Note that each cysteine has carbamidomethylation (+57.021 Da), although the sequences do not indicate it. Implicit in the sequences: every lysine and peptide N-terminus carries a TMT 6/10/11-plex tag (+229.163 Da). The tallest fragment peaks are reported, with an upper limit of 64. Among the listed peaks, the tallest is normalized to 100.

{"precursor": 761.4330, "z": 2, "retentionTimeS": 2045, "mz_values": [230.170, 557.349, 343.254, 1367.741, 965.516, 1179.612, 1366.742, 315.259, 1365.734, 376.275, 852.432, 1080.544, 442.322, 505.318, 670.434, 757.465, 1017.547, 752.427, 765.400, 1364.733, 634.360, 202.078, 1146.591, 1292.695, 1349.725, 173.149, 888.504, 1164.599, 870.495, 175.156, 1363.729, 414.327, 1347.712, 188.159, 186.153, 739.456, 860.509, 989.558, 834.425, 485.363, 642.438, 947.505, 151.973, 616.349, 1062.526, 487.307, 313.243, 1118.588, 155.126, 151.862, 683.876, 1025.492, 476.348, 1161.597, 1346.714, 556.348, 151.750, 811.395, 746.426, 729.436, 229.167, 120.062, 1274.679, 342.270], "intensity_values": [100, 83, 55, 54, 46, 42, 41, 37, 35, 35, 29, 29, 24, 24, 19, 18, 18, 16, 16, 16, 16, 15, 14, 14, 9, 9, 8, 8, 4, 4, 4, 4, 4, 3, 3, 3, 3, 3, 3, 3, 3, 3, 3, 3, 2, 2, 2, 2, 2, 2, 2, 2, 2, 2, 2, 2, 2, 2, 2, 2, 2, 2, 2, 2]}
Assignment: IVDLSMEEK
Confidence: 99%
Alternative assignments: none
Modifications: only the fixed ones
Monoisotopic mass: 1520.8526 Da
Explained intensity: 72%
Backbone bonds with an ion: 8 of 8
Protein match: Ferritin (EG352_05005, A0A1Z3W1B4)
Protein positions: 108-116
Order not fixed by the main ion series: none
Identified fragments:
y1	376.275
y2	505.318
y3	634.360
y4	765.400
y5	852.432
y6	965.516
y7	1080.544
y8	1179.612
b1	343.254
b2	442.322
b3	557.349
b4	670.434
b5	757.465
b6	888.504
b7	1017.547
b8	1146.591
y2-H2O	487.307
y3-H2O	616.349
y5-H2O	834.425
y6-H2O	947.505
y7-H2O	1062.526
y8-H2O	1161.597
b5-H2O	739.456
b6-H2O	870.495
a1	315.259
a2	414.327
a4	642.438
a6	860.509
a7	989.558
a8	1118.588
prec-H2O++	752.427
intact tag	230.170

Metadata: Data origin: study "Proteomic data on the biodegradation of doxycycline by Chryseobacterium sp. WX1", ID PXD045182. Taxonomy: Chryseobacterium sp. P567. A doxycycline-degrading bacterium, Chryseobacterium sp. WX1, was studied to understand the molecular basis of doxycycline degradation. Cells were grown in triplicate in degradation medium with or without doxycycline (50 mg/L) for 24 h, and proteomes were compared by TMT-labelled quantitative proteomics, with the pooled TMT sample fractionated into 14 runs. Cells lysed in 8 M urea/1% SDS with sonication, BCA quantified, reduced, alkylated, digested; peptides TMT-labelled, pooled, fractionated by high-pH C18 UPLC; fractions analysed on Orbitrap Exploris 480. The sample was digested using trypsin. For these measurements the instrument was Orbitrap Exploris 480 and fragmentation was done by HCD.